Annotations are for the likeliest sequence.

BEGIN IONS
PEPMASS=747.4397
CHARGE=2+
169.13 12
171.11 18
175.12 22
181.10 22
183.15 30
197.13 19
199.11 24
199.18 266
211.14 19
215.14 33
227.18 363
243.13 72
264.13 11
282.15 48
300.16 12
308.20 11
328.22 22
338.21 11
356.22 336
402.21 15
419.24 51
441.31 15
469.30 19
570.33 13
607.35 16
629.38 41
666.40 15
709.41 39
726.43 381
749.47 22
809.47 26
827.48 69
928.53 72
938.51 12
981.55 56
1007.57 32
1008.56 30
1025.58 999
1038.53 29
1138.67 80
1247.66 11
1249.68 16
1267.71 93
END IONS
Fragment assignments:
  175.12 y1 +R
  419.24 y3 +PF
  629.38 y5 +PL
  726.43 y6 +P
  827.48 y7 +T
  928.53 y8 +T
  1025.58 y9 +P
  1138.67 y10 +L
  1267.71 y11 +E
  227.18 b2 +LL
  356.22 b3 +E
  469.30 b4 +L
  402.21 y3-NH3
  709.41 y6-NH3
  809.47 y7-H2O
  1007.57 y9-H2O
  1008.56 y9-NH3
  338.21 b3-H2O
  199.18 a2
  328.22 a3
  441.31 a4
  171.11 PT-CO internal
  181.10 PT-H2O internal
  183.15 LP-CO internal
  199.11 PT internal
  211.14 LP internal
  215.14 LE-CO internal
  243.13 LE internal
  282.15 PTT-H2O internal
  300.16 PTT internal
  308.20 PPL internal
  607.35 PTTPPL internal
Putative peptide: LLELPTTPPLPFR
Posterior probability: 0.99
Modified residues: none | Chemical formula: C72H116N16O18 | Monoisotopic mass: 1492.8654 Da | Cleavages seen: 9 of 12 | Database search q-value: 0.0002 | Species: Streptomyces rimosus | Residues the ladder does not order: P9-L10, P11-F12

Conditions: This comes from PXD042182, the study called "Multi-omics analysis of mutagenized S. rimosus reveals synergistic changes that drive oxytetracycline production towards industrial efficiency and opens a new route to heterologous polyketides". Organism: Streptomyces rimosus subsp. rimosus. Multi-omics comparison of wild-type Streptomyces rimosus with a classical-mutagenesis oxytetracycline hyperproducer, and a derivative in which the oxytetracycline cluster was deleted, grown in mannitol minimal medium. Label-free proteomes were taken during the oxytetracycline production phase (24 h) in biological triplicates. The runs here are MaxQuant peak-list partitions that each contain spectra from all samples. Experimental condition: material: cells. The enzyme used for digestion was trypsin. Measured on Q Exactive HF. Peaks come from MaxQuant's processed lists, in which most multiply charged fragments are given as 1+.